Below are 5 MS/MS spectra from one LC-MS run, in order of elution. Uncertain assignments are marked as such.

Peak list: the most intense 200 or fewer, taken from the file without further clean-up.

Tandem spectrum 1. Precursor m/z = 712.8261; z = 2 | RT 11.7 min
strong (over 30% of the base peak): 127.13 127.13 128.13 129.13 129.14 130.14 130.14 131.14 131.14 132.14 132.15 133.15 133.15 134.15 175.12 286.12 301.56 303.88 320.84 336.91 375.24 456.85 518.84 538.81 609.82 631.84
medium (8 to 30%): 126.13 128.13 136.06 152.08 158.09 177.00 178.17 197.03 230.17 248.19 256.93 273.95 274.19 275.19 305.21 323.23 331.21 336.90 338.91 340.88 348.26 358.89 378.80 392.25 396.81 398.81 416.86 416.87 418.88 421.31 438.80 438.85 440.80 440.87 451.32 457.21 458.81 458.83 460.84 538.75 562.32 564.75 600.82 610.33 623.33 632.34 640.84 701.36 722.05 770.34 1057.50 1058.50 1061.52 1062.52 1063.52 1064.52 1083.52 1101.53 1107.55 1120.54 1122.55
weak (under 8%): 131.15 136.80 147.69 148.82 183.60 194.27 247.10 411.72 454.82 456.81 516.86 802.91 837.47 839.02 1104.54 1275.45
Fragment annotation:
y1+ +R 175.12
y2+ +V 274.19
y3+ +T 375.24
b1+ +[TMTpro]-S 392.25
y1-NH3+ 158.09
y6-CH4SO+ 701.36
b3-H3PO4+ 562.32
tag ion 305.21
reporter ion 126.13
reporter ion 127.13
reporter ion 127.13
reporter ion 128.13
reporter ion 128.13
reporter ion 129.13
reporter ion 129.14
reporter ion 130.14
reporter ion 130.14
reporter ion 131.14
reporter ion 131.14
reporter ion 131.15
reporter ion 132.14
reporter ion 132.15
reporter ion 133.15
reporter ion 133.15
reporter ion 134.15
Potential peptides:
1. [TMTpro]-STS[Phospho]M[Oxidation]QDTVR [low, 45%]
2. [TMTpro]-ST[Phospho]SM[Oxidation]QDTVR [low, 40%]
Positional isomers that this scan does not fully resolve.
Source protein: SH3 and multiple ankyrin repeat domains protein 3 (Shank3, Q4ACU6); Position in protein: 799-807

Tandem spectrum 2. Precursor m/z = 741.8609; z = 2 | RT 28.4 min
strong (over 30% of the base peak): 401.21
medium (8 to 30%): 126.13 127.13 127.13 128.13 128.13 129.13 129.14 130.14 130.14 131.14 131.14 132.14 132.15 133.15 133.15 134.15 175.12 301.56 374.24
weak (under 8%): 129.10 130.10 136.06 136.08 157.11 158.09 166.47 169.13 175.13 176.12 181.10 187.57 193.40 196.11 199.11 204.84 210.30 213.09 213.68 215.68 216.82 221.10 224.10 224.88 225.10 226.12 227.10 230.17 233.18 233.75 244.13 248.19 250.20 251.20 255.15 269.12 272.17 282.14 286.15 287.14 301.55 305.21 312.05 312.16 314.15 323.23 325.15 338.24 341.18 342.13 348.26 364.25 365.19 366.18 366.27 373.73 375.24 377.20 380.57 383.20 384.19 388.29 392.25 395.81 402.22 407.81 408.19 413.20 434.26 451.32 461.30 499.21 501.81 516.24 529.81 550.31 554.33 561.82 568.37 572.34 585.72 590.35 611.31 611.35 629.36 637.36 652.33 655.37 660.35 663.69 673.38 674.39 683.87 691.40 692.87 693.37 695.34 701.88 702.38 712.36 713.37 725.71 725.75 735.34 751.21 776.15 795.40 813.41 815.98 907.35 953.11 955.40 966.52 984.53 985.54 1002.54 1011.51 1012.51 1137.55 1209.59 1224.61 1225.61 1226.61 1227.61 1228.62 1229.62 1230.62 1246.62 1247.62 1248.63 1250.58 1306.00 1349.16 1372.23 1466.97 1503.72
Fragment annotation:
y1+ +R 175.12
y3+ +PE 401.21
y4+ +D 516.24
y6+ +PV 712.36
y7+ +T 813.41
y9+ +PT 1011.51
y1-H2O+ 157.11
y1-NH3+ 158.09
y2-H2O+ 286.15
y2-NH3+ 287.14
y3-H2O+ 383.20
y3-NH3+ 384.19
y4-NH3+ 499.21
y6-NH3+ 695.34
y7-H2O+ 795.40
b3-H3PO4+ 572.34
b4-H3PO4+ 673.38
b7-H3PO4+ 984.53
p-H3PO4++ 692.87
internal PT-H2O 181.10
internal PT 199.11
internal DP 213.09
internal PE 227.10
internal PVD 312.16
internal DPE 342.13
internal TPVD 413.20
internal PTTPVD 611.31
tag ion 305.21
reporter ion 126.13
reporter ion 127.13
reporter ion 127.13
reporter ion 128.13
reporter ion 128.13
reporter ion 129.13
reporter ion 129.14
reporter ion 130.14
reporter ion 130.14
reporter ion 131.14
reporter ion 131.14
reporter ion 132.14
reporter ion 132.15
reporter ion 133.15
reporter ion 133.15
reporter ion 134.15
y1+ 13C 176.12
y3+ 13C 402.22
b4-H3PO4+ 13C 674.39
p-H3PO4++ 13C 693.37
y6+ 13C 713.37
b7-H3PO4+ 13C 985.54
y9+ 13C 1012.51
Potential peptides:
1. [TMTpro]-S[Phospho]PTTPVDPER [high, 95%]
Bond coverage: 6 of 9; Source protein: Calmodulin-regulated spectrin-associated protein 2 (Camsap2, Q8C1B1); Position in protein: 836-845

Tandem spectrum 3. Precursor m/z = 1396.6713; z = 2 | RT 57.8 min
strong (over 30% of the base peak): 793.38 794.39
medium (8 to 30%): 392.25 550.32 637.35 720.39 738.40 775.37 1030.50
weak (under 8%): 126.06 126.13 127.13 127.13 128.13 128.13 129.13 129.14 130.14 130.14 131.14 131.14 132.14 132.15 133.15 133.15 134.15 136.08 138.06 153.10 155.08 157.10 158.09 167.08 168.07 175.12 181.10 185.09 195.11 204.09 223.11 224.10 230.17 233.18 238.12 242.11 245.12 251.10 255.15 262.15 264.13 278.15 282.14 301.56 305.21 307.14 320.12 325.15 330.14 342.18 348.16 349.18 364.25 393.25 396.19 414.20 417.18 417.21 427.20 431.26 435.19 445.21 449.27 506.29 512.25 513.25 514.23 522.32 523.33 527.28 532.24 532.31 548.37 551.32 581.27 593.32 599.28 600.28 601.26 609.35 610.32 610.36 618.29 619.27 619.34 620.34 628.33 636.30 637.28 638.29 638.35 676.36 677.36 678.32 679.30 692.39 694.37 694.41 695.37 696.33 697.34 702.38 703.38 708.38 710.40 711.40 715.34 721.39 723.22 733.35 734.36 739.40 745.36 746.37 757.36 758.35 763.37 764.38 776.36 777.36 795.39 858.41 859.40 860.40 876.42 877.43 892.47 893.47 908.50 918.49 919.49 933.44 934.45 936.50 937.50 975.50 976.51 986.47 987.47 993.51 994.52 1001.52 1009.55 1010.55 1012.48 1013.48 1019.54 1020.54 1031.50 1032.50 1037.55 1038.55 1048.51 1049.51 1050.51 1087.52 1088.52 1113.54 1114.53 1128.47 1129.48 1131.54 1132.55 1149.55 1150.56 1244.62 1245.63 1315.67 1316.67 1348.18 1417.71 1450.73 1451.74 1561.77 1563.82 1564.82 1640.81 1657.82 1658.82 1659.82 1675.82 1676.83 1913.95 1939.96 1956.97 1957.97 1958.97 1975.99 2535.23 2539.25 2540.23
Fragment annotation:
y1+ +R 175.12
y2+ +S 262.15
y3+ +S 349.18
y4+ +Y 512.25
y5+ +S 599.28
y6+ +P 696.33
y7+ +P 793.38
y10+ +PGT[Phospho] 1128.47
b1+ +[TMTpro]-S 392.25
b2+ +G 449.27
b3+ +T 550.32
b4+ +S 637.35
b5+ +T 738.40
b7+ +PT 936.50
b8+ +T 1037.55
b13+ 1450.73
b14+ +I 1563.82
y1-NH3+ 158.09
y2-NH3+ 245.12
y5-H2O+ 581.27
y6-H2O+ 678.32
y6-NH3+ 679.30
y7-H2O+ 775.37
y7-NH3+ 776.36
y8-H3PO4+ 876.42
y9-H3PO4+ 933.44
y10-H3PO4+ 1030.50
y11-H3PO4+ 1131.54
y12-H3PO4+ 1244.62
y13-H3PO4+ 1315.67
y17-H3PO4+ 1657.82
y20-H3PO4+ 1956.97
b2-H2O+ 431.26
b3-H2O+ 532.31
b4-H2O+ 619.34
b5-H2O+ 720.39
b7-H2O+ 918.49
b8-H2O+ 1019.54
a1+ 364.25
a3+ 522.32
a4+ 609.35
a5+ 710.40
a7+ 908.50
a8+ 1009.55
internal PG 155.08
internal PS-CO 157.10
internal PS-H2O 167.08
internal PS 185.09
internal PP 195.11
internal SY-CO 223.11
internal PGS-H2O 224.10
internal PGS 242.11
internal SY 251.10
internal PPS-H2O 264.13
internal PPS 282.14
internal PSY-H2O 330.14
internal PSY 348.16
internal PGSTA 414.20
internal PSYS 435.19
internal PPSY 445.21
internal PGSTAI 527.28
internal PPSYS 532.24
internal PPSYSS 619.27
Y immonium 136.08
tag ion 305.21
reporter ion 126.13
reporter ion 127.13
reporter ion 127.13
reporter ion 128.13
reporter ion 128.13
reporter ion 129.13
reporter ion 129.14
reporter ion 130.14
reporter ion 130.14
reporter ion 131.14
reporter ion 131.14
reporter ion 132.14
reporter ion 132.15
reporter ion 133.15
reporter ion 133.15
reporter ion 134.15
b1+ 13C 393.25
y4+ 13C 513.25
a3+ 13C 523.33
b3+ 13C 551.32
y5+ 13C 600.28
a4+ 13C 610.36
b4-H2O+ 13C 620.34
b4+ 13C 638.35
y6+ 13C 697.34
a5+ 13C 711.40
b5-H2O+ 13C 721.39
b5+ 13C 739.40
y7-NH3+ 13C 777.36
y7+ 13C 794.39
y7+ 13C2 795.39
y8-H3PO4+ 13C 877.43
b7-H2O+ 13C 919.49
y9-H3PO4+ 13C 934.45
b7+ 13C 937.50
a8+ 13C 1010.55
b8-H2O+ 13C 1020.54
y10-H3PO4+ 13C 1031.50
y10-H3PO4+ 13C2 1032.50
b8+ 13C 1038.55
y10+ 13C 1129.48
y11-H3PO4+ 13C 1132.55
y12-H3PO4+ 13C 1245.63
y13-H3PO4+ 13C 1316.67
b13+ 13C 1451.74
b14+ 13C 1564.82
y17-H3PO4+ 13C 1658.82
y17-H3PO4+ 13C2 1659.82
Potential peptides:
1. [TMTpro]-SGTSTPTTPGSTAITPGT[Phospho]PPSYSSR [low, 60%]
2. [TMTpro]-SGTSTPTTPGSTAIT[Phospho]PGTPPSYSSR [very low, 35%]
Positional isomers that this scan does not fully resolve.
Source protein: Microtubule-associated protein 2 (Map2, P20357); Position in protein: 1592-1616

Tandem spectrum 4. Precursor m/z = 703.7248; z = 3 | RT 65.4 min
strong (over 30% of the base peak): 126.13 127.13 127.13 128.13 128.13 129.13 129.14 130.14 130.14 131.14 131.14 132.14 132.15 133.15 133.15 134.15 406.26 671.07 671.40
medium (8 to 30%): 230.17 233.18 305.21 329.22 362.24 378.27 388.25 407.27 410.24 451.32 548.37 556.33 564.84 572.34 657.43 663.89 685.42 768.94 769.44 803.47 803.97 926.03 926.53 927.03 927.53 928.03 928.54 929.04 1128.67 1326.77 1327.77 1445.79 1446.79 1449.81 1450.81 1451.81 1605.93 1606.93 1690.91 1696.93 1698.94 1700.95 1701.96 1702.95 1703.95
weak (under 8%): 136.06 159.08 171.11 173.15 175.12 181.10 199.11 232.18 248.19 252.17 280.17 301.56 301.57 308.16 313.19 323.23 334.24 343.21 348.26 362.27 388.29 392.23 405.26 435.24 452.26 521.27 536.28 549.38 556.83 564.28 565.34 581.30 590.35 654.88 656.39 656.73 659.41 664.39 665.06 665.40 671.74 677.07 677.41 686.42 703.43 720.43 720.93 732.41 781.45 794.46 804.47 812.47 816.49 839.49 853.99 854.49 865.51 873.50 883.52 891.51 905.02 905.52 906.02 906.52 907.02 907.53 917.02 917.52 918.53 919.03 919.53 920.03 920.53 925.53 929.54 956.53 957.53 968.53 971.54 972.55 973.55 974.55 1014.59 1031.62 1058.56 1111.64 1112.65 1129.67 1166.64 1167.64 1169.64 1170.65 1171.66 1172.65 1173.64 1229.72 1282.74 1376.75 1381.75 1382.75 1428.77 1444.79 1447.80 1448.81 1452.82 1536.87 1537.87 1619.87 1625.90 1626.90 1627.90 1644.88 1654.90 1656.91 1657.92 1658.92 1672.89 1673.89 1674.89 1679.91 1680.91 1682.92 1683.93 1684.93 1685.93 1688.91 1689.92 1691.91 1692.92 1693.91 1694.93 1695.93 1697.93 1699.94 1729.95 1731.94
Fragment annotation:
y1+ +K[TMTpro] 451.32
y2+ +P 548.37
y6+ 1031.62
y7+ +P 1128.67
y7++ 564.84
y8+ +T 1229.72
y9+ +P 1326.77
y9++ 663.89
y10++ +L 720.43
b1+ +[TMTpro]-T 406.26
y3-H2O+ 659.41
y4-NH3+ 816.49
y6-NH3+ 1014.59
y7-NH3+ 1111.64
y7-NH3++ 556.33
y9-H2O++ 654.88
y12-H3PO4+ 1605.93
y12-H3PO4++ 803.47
b3-H3PO4+ 572.34
b4-H3PO4+ 685.42
b6-H3PO4+ 883.52
b11-H3PO4++ 732.41
a1+ 378.27
p-H3PO4+++ 671.07
internal PT-CO 171.11
internal PT-H2O 181.10
internal PT 199.11
internal PPTR 452.26
internal PPTRE 581.30
tag ion 305.21
reporter ion 126.13
reporter ion 127.13
reporter ion 127.13
reporter ion 128.13
reporter ion 128.13
reporter ion 129.13
reporter ion 129.14
reporter ion 130.14
reporter ion 130.14
reporter ion 131.14
reporter ion 131.14
reporter ion 132.14
reporter ion 132.15
reporter ion 133.15
reporter ion 133.15
reporter ion 134.15
b1+ 13C 407.27
y2+ 13C 549.38
y7-NH3++ 13C 556.83
y7++ 13C 565.34
y9++ 13C 664.39
p-H3PO4+++ 13C 671.40
p-H3PO4+++ 13C2 671.74
b4-H3PO4+ 13C 686.42
y10++ 13C 720.93
y12-H3PO4++ 13C 803.97
y12-H3PO4++ 13C2 804.47
y7-NH3+ 13C 1112.65
y7+ 13C 1129.67
y9+ 13C 1327.77
y12-H3PO4+ 13C 1606.93
Potential peptides:
1. [TMTpro]-TPS[Phospho]LPTPPTREPK[TMTpro] [very high, 99%]
Bond coverage: 8 of 12; Source protein: Microtubule-associated protein tau (Mapt, P10637); Position in protein: 504-516

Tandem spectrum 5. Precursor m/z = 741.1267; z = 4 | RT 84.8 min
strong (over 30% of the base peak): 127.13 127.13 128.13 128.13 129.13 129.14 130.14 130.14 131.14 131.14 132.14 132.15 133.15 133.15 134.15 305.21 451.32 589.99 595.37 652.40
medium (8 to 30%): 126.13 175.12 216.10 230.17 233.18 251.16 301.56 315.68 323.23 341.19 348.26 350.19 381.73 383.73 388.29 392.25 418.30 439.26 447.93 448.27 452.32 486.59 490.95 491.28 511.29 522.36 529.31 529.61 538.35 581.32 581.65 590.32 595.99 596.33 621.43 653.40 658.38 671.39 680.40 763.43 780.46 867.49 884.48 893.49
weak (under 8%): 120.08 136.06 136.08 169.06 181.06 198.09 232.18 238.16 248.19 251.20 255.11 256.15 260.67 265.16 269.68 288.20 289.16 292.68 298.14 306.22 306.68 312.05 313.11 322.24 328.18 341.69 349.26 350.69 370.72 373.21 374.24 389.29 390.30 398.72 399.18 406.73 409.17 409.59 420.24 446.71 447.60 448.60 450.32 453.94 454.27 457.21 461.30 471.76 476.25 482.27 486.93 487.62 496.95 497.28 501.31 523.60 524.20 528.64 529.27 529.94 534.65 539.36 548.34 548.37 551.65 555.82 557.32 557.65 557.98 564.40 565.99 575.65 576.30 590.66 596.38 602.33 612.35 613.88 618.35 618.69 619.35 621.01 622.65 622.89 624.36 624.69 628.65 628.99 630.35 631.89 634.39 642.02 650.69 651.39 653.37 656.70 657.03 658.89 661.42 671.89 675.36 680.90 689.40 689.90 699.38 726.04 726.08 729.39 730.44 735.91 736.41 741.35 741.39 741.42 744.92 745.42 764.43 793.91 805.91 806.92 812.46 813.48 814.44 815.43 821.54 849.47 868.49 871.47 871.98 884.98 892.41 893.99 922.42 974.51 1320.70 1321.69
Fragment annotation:
y1+ +K[TMTpro] 451.32
y2+ +S 538.35
y2++ 269.68
y3+ +G 595.37
y4+ +G 652.40
y5+ +Q 780.46
y6+ +S 867.49
b1+ +[TMTpro]-S 392.25
b2+ +H 529.31
b2++ 265.16
b3+ +T 630.35
b3++ 315.68
b4++ +S[Phospho] 399.18
b7++ +LK[TMTpro]D 729.39
b7+++ 486.59
b8++ +E 793.91
b8+++ 529.61
y2-H2O++ 260.67
y4-H2O+ 634.39
y5-NH3+ 763.43
y5-H2O++ 381.73
y6-H2O+ 849.47
y7-NH3++ 482.27
b2-H2O+ 511.29
b2-H2O++ 256.15
b3-H2O+ 612.35
b3-H2O++ 306.68
b4-H3PO4+ 699.38
b4-H3PO4++ 350.19
b5-H3PO4+ 812.46
b5-H3PO4++ 406.73
b6-H3PO4++ 622.89
b7-H3PO4++ 680.40
b8-H3PO4++ 744.92
a2+ 501.31
internal SQ-H2O 198.09
internal SQ 216.10
internal K[TMTpro]D 548.34
internal LK[TMTpro]D 661.42
internal TS[Phospho]LK[TMTpro] 814.44
tag ion 305.21
reporter ion 126.13
reporter ion 127.13
reporter ion 127.13
reporter ion 128.13
reporter ion 128.13
reporter ion 129.13
reporter ion 129.14
reporter ion 130.14
reporter ion 130.14
reporter ion 131.14
reporter ion 131.14
reporter ion 132.14
reporter ion 132.15
reporter ion 133.15
reporter ion 133.15
reporter ion 134.15
tag ion 13C 306.22
b4-H3PO4++ 13C 350.69
y1+ 13C 452.32
b7+++ 13C 486.93
b8+++ 13C 529.94
y2+ 13C 539.36
y3+ 13C 596.38
y4+ 13C 653.40
b7-H3PO4++ 13C 680.90
b8-H3PO4++ 13C 745.42
y5-NH3+ 13C 764.43
internal TS[Phospho]LK[TMTpro] 13C 815.43
y6+ 13C 868.49
Potential peptides:
1. [TMTpro]-SHTS[Phospho]LK[TMTpro]DELS[Phospho]DISQGGSK[TMTpro] [high, 95%]
Bond coverage: 12 of 17

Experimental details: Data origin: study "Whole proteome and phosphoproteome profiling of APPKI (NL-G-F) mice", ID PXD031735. The sample was obtained from Mus musculus. The digesting enzyme was trypsin. Spectra were recorded on Q Exactive HF using HCD fragmentation.